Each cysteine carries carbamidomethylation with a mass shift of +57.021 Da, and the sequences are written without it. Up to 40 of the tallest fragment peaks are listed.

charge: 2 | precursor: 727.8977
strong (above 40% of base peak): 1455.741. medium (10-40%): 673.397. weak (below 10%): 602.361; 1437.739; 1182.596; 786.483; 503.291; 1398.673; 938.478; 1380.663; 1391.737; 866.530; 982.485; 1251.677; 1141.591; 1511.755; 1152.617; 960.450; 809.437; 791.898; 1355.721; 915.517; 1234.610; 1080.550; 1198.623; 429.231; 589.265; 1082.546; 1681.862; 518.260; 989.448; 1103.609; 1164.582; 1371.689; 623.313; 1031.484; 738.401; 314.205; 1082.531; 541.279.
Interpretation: VK[+86.0368]DCPPADLIIK
Probability correct: 0.40
Observed mass: 1453.781 Da
Interpreted peaks:
m/z 314.205: b(2)
m/z 429.231: b(3)
m/z 589.265: b(4)
m/z 866.530: y(8)
m/z 1082.531: b(9)
m/z 1141.591: y(10)
m/z 1355.721: y(11)

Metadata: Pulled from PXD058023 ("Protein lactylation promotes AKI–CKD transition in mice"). The origin of the sample is Mus musculus. The peptides result from digestion with trypsin. MS used: timsTOF Pro. The software merged each recognised isotope cluster into one peak at charge 1.